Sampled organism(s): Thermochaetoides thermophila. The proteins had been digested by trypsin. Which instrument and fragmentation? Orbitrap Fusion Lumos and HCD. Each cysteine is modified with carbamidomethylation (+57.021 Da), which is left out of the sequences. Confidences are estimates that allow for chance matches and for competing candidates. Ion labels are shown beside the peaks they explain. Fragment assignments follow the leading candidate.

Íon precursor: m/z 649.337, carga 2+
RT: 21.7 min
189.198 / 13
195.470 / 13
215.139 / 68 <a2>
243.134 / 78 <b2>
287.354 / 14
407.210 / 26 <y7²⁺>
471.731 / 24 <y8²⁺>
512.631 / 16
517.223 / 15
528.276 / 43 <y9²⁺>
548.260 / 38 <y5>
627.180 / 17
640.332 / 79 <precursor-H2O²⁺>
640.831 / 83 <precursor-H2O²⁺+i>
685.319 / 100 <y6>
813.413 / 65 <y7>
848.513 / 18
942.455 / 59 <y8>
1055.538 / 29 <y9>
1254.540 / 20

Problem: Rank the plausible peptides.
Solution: ELIEKHCGGVR
ID confidence: 99%

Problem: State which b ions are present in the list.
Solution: b2.

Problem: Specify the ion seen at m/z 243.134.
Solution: Assignment for m/z 243.134: b2, i.e. the first 2 residues (EL), charge 1+.

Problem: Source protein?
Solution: NADH dehydrogenase [ubiquinone] flavoprotein 1, mitochondrial (CTHT_0040970, G0SA46, Chaetomium thermophilum), residues 324 to 334.